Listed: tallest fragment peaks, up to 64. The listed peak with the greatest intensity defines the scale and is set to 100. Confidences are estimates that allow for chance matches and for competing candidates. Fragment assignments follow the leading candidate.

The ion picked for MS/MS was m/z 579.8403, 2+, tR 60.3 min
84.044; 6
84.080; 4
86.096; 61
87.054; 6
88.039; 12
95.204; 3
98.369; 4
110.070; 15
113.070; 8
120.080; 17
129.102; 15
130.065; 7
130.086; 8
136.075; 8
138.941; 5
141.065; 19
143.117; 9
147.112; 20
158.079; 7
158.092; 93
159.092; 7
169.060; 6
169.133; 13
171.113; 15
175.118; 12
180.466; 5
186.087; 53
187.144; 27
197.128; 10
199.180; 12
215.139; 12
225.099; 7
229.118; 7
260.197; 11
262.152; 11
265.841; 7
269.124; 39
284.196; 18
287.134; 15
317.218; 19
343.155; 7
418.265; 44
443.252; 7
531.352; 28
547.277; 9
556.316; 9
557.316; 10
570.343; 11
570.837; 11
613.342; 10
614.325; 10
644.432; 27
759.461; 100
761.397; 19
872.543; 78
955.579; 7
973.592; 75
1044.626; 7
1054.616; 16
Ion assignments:
| m/z | ion |
|---|---|
| 147.112 | y1+ +K |
| 260.197 | y2+ +L |
| 317.218 | y3+ +G |
| 418.265 | y4+ +T |
| 531.352 | y5+ +L |
| 644.432 | y6+ +I |
| 759.461 | y7+ +D |
| 872.543 | y8+ +I |
| 973.592 | y9+ +T |
| 1044.626 | y10+ +A |
| 186.087 | b2+ +NA |
| 287.134 | b3+ +T |
| 129.102 | y1-H2O+ |
| 130.086 | y1-NH3+ |
| 955.579 | y9-H2O+ |
| 169.060 | b2-NH3+ |
| 269.124 | b3-H2O+ |
| 87.054 | a1+ |
| 158.092 | a2+ |
| 570.837 | precursor-H2O++ |
| 143.117 | internal-GL-CO |
| 171.113 | internal-GL |
| 187.144 | internal-TI-CO |
| 197.128 | internal-TI-H2O |
| 215.139 | internal-TI |
| 229.118 | internal-ID |
| 443.252 | internal-TIDI |
| 84.080 | imm. K-NH3 |
| 86.096 | imm. L/I |
| 88.039 | imm. D |
Potential peptides:
* NATIDILTGLK, probability 99%
PTMs: none; Chemical formula: C51H91N13O17; Calculated mass: 1157.6656 Da; Error: +0.4 ppm; Matched intensity: 74%; Backbone bonds with an ion: 10 of 10; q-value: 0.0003; Precursor neutral mass: 1157.666 Da

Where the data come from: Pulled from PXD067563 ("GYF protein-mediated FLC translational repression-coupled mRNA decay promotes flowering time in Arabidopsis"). The specimen is from Arabidopsis thaliana. GFP-Trap immunoprecipitation followed by mass spectrometry was used to identify proteins interacting with the GYF1 protein, which regulates FLC mRNA decay and translation and thereby flowering time in Arabidopsis. One-week-old gyf-1 seedlings complemented with pGYF1-GYF1-GFP were compared with wild-type seedlings lacking the GFP fusion, which served as a background control. Sample details: material: seedlings; time: 1 week old; genotype: gyf-1 complemented with pGYF1-GYF1-GFP; treatment: GFP-Trap pull-down; extract: GFP-Trap immunoprecipitate, on-bead digest. Proteins were subjected to digestion with trypsin. Recorded with HCD fragmentation (instrument: Orbitrap Eclipse).